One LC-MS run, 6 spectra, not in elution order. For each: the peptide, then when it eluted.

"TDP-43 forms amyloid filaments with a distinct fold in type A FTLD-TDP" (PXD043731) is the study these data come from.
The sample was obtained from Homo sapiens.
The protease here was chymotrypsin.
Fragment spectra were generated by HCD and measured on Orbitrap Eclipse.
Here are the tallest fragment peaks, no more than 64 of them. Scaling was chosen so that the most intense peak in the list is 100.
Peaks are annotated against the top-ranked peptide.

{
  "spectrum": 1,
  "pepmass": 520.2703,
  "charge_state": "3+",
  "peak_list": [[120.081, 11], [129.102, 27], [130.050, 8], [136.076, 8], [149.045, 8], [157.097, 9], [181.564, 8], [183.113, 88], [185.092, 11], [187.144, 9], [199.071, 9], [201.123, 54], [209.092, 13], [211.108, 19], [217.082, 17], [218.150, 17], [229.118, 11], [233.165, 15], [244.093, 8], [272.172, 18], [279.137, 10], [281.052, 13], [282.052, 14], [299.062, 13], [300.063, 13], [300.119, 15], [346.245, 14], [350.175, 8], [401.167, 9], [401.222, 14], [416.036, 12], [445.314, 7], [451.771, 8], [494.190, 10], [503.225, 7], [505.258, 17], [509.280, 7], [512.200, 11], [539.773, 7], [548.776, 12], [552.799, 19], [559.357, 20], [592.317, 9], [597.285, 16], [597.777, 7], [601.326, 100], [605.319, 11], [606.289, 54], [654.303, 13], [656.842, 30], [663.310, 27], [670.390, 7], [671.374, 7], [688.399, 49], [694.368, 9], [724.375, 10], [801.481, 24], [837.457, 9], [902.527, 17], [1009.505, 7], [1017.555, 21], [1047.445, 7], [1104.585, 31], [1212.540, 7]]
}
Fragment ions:
y2 218.150
y3 346.245
y4 445.314
y5 559.357
y6 688.399
y7 801.481
y8 902.527
y8^2 451.771
y9 1017.555
y9^2 509.280
y10 1104.585
y10^2 552.799
y11^2 601.326
y11^3 401.222
b2 229.118
y1-H2O 129.102
y6-H2O 670.390
y6-NH3 671.374
y11-H2O^2 592.317
y12-H2O^2 656.842
b2-H2O 211.108
a2 201.123
internal-PS-CO 157.097
internal-PS 185.092
internal-DT-H2O 199.071
internal-DT 217.082
internal-EN 244.093
internal-PSD 300.119
internal-PSDT 401.167
Best hit: EVEPSDTIENVKAK - high, 99%
RT (min): 27.1

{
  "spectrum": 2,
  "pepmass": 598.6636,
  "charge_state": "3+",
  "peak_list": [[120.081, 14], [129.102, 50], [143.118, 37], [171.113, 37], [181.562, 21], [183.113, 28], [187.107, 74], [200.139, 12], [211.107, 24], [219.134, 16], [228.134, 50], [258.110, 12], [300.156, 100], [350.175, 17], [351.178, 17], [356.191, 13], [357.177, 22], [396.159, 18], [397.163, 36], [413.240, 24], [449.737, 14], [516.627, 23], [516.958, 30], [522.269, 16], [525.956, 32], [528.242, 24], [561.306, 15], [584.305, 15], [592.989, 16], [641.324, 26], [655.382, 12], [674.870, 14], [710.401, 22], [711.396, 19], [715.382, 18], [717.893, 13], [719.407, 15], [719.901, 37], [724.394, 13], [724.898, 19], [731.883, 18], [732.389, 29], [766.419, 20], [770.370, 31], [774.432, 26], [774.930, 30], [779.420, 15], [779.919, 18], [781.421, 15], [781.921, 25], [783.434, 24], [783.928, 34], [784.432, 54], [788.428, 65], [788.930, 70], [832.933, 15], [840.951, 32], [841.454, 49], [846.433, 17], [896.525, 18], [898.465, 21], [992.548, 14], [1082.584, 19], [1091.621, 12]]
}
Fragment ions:
y2 219.134
y3 356.191
y5 528.242
y6 641.324
y7 770.370
y8 898.465
y8^2 449.737
y10 1082.584
y12^2 655.382
y13^2 719.407
y14^2 783.928
y15^2 840.951
b2 228.134
b3 357.177
b5 584.305
b7 783.434
b8 896.525
b13^2 719.901
b14^2 788.428
y13-H2O^2 710.401
y14-H2O^2 774.930
b2-NH3 211.107
b14-H2O^2 779.420
b14-NH3^2 779.919
a2 200.139
prec-NH3^3 592.989
internal-ELG 300.156
y14^2+i 784.432
b14^2+i 788.930
y15^2+i 841.454
Best hit: LNEQVKAIKELGDHVT - high, 99%
RT (min): 48.9

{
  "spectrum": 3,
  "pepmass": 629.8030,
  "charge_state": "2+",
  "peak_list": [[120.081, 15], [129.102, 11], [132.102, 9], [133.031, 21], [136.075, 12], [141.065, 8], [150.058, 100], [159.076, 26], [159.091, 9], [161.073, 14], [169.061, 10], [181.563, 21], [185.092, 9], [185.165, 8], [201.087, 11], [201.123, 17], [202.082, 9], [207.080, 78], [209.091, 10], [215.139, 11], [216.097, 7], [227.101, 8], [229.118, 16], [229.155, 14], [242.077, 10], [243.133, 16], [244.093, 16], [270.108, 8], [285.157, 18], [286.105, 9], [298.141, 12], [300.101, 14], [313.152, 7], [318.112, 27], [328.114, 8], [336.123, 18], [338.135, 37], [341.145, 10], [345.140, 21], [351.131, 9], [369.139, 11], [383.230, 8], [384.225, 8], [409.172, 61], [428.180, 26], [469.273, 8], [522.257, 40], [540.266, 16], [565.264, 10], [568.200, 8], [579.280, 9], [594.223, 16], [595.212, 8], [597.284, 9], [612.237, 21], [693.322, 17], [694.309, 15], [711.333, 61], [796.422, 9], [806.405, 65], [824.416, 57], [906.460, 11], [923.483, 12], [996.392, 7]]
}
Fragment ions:
y1 150.058
y2 207.080
y3 336.123
b2 227.101
b5 540.266
b6 597.284
b7 711.333
b8 824.416
b9 923.483
y3-H2O 318.112
b2-H2O 209.091
b3-H2O 338.135
b4-H2O 409.172
b5-H2O 522.257
b6-H2O 579.280
b7-H2O 693.322
b7-NH3 694.309
b8-H2O 806.405
b9-NH3 906.460
a8 796.422
internal-EA 201.087
internal-VE-CO 201.123
internal-VE 229.118
internal-LGN 285.157
internal-PEA 298.141
internal-GNLV 384.225
Best hit: EPEALGNLVEGM - high, 99%
RT (min): 85.2

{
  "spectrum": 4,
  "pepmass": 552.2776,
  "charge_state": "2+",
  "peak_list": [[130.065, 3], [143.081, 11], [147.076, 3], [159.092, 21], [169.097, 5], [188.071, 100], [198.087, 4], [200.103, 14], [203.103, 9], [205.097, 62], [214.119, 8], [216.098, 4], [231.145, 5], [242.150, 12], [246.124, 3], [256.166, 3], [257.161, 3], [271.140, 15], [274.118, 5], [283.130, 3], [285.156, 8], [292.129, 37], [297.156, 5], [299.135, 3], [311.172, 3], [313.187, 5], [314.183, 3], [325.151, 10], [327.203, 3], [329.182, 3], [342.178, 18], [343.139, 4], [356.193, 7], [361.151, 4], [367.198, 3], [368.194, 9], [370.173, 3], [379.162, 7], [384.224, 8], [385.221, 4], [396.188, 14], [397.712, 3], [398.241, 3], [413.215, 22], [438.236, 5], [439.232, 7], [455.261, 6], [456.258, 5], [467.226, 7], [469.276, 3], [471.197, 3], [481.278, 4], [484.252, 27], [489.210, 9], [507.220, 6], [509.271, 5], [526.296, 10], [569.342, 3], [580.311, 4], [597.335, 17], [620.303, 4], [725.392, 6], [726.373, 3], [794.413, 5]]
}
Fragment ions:
y1 205.097
y2 292.129
y3 379.162
y4 507.220
y5 620.303
b2 143.081
b3 214.119
b4 342.178
b5 413.215
b6 484.252
b7 597.335
b8 725.392
y2-H2O 274.118
y3-H2O 361.151
y4-H2O 489.210
b4-NH3 325.151
b5-NH3 396.188
b6-NH3 467.226
b7-NH3 580.311
b9-H2O 794.413
a4 314.183
a5 385.221
a6 456.258
a7 569.342
internal-QS-H2O 198.087
internal-AQ 200.103
internal-QS 216.098
internal-LQ 242.150
internal-AAL 256.166
internal-AAQ 271.140
internal-LQS-H2O 311.172
internal-ALQ 313.187
internal-LQS 329.182
internal-QAAL 384.224
imm W 159.092
Best hit: AAAQAALQSSW - high, 99%
RT (min): 53.5

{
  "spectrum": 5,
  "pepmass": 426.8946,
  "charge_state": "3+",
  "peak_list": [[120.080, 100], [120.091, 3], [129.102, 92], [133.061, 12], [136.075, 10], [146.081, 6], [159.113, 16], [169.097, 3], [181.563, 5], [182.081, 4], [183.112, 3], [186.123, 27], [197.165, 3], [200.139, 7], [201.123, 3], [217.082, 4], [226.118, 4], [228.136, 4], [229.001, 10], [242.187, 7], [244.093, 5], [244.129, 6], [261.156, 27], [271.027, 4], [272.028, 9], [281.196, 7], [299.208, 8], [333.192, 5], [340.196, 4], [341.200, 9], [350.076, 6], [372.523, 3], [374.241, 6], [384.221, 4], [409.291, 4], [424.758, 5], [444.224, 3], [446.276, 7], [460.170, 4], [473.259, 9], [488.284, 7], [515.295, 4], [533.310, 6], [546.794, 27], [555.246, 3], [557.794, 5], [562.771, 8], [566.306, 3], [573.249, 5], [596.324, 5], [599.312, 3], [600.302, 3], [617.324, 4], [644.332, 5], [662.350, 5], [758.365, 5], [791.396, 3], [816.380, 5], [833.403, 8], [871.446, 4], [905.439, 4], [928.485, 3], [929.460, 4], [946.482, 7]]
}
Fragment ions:
y1 133.061
y2 261.156
y3 374.241
y4 488.284
y5 617.324
y7 833.403
y8 946.482
y10^2 566.306
b3 333.192
b4 446.276
b5 533.310
b6 662.350
b7 791.396
b8 905.439
y2-NH3 244.129
y5-H2O 599.312
y5-NH3 600.302
y7-NH3 816.380
y8-H2O 928.485
y8-NH3 929.460
y10-NH3^2 557.794
b5-H2O 515.295
b6-H2O 644.332
b8-H2O^2 444.224
internal-IS-H2O 183.112
internal-GK 186.123
internal-NI-CO 200.139
internal-IS 201.123
internal-SE 217.082
internal-NI 228.136
internal-KI 242.187
internal-EN 244.093
internal-GKI 299.208
internal-SEEN 460.170
imm F 120.080
Best hit: FGKISEENIKN - high, 99%
RT (min): 24.0

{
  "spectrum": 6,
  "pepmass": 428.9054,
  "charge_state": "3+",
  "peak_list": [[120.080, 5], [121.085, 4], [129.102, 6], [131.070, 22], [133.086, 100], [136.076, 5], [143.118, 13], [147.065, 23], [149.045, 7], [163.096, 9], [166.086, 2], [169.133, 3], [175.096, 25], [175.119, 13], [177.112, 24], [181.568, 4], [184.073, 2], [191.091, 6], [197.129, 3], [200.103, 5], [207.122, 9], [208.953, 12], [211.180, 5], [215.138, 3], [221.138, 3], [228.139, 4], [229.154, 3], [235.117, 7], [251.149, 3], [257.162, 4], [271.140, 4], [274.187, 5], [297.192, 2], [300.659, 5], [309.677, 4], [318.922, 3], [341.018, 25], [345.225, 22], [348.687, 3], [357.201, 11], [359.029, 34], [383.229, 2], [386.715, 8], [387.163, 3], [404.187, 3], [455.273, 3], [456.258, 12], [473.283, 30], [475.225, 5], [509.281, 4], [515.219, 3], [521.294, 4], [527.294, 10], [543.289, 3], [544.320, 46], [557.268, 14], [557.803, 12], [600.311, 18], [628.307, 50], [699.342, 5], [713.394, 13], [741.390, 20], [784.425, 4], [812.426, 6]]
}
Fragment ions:
y1 175.119
y2 274.187
y3 345.225
y4 473.283
y5 544.320
y10^2 557.803
b5 557.268
b6 628.307
b7 741.390
b8 812.426
y2-NH3 257.162
y4-H2O 455.273
y4-NH3 456.258
y5-NH3 527.294
a2 143.118
a6 600.311
a7 713.394
internal-AQA 271.140
internal-DRD 387.163
Best hit: GIDRDAIAQAVR - high, 99%
RT (min): 36.2